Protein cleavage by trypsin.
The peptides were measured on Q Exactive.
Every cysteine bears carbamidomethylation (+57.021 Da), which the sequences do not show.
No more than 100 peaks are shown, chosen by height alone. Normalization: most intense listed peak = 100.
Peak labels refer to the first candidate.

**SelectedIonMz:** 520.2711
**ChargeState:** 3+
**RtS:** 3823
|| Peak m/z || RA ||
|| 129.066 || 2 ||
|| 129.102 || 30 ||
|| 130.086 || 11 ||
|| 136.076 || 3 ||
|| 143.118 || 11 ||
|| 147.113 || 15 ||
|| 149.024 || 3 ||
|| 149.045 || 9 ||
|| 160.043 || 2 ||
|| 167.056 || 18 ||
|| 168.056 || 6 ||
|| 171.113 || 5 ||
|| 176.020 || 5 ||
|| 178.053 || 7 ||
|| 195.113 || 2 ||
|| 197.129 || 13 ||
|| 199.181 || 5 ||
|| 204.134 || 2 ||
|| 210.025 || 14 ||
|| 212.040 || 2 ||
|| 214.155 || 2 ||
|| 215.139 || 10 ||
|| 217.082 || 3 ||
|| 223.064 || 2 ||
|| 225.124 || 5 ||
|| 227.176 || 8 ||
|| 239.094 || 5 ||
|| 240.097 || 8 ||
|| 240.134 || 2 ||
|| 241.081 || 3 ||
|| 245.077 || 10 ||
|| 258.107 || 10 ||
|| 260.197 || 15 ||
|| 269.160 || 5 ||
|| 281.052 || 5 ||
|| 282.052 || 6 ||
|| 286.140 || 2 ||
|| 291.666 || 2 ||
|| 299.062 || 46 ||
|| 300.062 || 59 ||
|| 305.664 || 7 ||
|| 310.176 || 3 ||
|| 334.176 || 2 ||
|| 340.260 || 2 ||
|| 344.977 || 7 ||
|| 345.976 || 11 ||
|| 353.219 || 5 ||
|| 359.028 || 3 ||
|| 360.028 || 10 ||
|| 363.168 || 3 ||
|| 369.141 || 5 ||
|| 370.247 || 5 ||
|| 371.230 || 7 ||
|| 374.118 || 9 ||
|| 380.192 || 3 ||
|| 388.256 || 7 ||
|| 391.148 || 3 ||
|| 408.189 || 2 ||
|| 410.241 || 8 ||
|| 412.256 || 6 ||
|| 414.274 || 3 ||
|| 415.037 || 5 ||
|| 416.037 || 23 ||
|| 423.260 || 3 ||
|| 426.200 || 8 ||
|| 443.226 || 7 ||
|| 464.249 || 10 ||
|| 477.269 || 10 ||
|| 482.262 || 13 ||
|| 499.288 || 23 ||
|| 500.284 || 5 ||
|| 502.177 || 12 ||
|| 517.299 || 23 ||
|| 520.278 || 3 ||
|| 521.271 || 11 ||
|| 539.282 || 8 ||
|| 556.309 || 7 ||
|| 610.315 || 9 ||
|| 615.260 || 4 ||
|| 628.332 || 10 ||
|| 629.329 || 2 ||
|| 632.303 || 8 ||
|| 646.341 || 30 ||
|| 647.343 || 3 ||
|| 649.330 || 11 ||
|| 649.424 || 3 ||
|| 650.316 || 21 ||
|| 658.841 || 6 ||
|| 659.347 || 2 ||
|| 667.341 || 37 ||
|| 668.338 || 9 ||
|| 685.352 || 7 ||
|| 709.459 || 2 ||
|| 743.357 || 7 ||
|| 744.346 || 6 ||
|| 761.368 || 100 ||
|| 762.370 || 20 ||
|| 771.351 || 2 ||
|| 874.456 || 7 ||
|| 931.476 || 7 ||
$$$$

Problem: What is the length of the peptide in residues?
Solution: A total of 13 residues.

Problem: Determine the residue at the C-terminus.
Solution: Lysine, K.

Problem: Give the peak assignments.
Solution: 147.113 y1 +K, 260.197 y2 +L, 388.256 y3 +Q, 517.299 y4 +E, 646.341 y5 +E, 761.368 y6 +D, 874.456 y7 +L, 931.476 y8 +G, 658.841 y11(2+) +KEQ, 371.230 b3 +ELK, 628.332 b5 +EQ, 685.352 b6 +G, 129.102 y1-H2O, 130.086 y1-NH3, 370.247 y3-H2O, 499.288 y4-H2O, 743.357 y6-H2O, 744.346 y6-NH3, 225.124 b2-H2O, 353.219 b3-H2O, 482.262 b4-H2O, 610.315 b5-H2O, 305.664 b5-H2O(2+), 667.341 b6-H2O, 334.176 b6-H2O(2+), 215.139 a2, 143.118 internal-GL-CO, 171.113 internal-GL, 217.082 internal-DE-CO, 240.097 internal-EQ-H2O, 245.077 internal-DE, 258.107 internal-EQ, 286.140 internal-GLD, 374.118 internal-DEE, 443.226 internal-KEQG, 502.177 internal-DEEQ, 647.343 y5 13C, 659.347 y11(2+) 13C, 668.338 b6-H2O 13C, 762.370 y6 13C

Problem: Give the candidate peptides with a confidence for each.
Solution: ELKEQGLDEEQLK (prob. 99%)

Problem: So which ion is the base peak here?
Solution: m/z 761.368: y6, the last 6 residues (DEEQLK), charge 1+.

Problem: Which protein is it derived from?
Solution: NAD(P)H-quinone oxidoreductase subunit U, chloroplastic (ndhU, Q84VQ4), residues 121 to 133; it is shared, with other genes numbering 2.

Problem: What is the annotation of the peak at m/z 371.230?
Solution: The signal at m/z 371.230 is annotated b3: the first 3 residues (ELK), charge 1+.